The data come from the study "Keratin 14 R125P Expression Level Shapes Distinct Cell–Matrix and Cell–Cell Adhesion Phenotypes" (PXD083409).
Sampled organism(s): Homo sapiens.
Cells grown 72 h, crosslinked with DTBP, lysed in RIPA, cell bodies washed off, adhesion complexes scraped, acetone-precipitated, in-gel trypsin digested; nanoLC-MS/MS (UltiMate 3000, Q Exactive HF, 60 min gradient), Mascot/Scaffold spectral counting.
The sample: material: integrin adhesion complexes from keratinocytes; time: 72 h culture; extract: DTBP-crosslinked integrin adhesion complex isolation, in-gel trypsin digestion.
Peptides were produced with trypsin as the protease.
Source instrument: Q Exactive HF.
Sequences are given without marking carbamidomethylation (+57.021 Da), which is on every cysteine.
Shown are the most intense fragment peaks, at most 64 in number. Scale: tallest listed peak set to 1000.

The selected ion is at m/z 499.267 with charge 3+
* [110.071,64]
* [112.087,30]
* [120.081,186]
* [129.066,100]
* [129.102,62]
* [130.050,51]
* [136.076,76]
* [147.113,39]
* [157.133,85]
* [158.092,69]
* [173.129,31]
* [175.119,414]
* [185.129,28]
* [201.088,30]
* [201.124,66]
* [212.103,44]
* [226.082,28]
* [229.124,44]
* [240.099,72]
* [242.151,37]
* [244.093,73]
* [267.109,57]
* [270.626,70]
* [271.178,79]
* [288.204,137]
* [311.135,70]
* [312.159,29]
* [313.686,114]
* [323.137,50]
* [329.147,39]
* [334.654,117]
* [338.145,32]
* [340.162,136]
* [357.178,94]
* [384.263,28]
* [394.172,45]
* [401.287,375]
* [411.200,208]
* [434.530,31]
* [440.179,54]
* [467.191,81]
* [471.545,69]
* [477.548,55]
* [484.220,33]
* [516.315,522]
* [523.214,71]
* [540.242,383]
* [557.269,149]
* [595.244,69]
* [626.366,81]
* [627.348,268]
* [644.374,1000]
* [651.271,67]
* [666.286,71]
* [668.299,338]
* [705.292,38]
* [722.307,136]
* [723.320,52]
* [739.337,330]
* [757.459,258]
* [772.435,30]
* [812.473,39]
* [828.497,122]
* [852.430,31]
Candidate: ISKDLSIAVQM(ox)M(ox)K
Match probability: 85%
Calculated mass: 1494.7786 Da
Explained intensity: 34%
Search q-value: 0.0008
Protein match: Probable ATP-dependent RNA helicase DDX60-like (DDX60L, Q5H9U9)
Protein positions: 646-658
Fragment matches:
* [110.071,64] [?]
* [112.087,30] [?]
* [120.081,186] [?]
* [129.066,100] [?]
* [129.102,62] [y1-H2O]
* [130.050,51] [?]
* [136.076,76] [?]
* [147.113,39] [y1]
* [157.133,85] [?]
* [158.092,69] [?]
* [173.129,31] [a2]
* [175.119,414] [?]
* [185.129,28] [?]
* [201.088,30] [?]
* [201.124,66] [b2]
* [212.103,44] [?]
* [226.082,28] [?]
* [229.124,44] [?]
* [240.099,72] [?]
* [242.151,37] [?]
* [244.093,73] [?]
* [267.109,57] [?]
* [270.626,70] [?]
* [271.178,79] [?]
* [288.204,137] [?]
* [311.135,70] [?]
* [312.159,29] [?]
* [313.686,114] [?]
* [323.137,50] [?]
* [329.147,39] [?]
* [334.654,117] [y5^2]
* [338.145,32] [?]
* [340.162,136] [?]
* [357.178,94] [?]
* [384.263,28] [?]
* [394.172,45] [?]
* [401.287,375] [?]
* [411.200,208] [?]
* [434.530,31] [?]
* [440.179,54] [?]
* [467.191,81] [?]
* [471.545,69] [?]
* [477.548,55] [?]
* [484.220,33] [?]
* [516.315,522] [?]
* [523.214,71] [?]
* [540.242,383] [?]
* [557.269,149] [?]
* [595.244,69] [?]
* [626.366,81] [?]
* [627.348,268] [?]
* [644.374,1000] [b6]
* [651.271,67] [y5-NH3]
* [666.286,71] [?]
* [668.299,338] [y5]
* [705.292,38] [?]
* [722.307,136] [y6-NH3]
* [723.320,52] [?]
* [739.337,330] [y6]
* [757.459,258] [b7]
* [772.435,30] [?]
* [812.473,39] [?]
* [828.497,122] [b8]
* [852.430,31] [y7]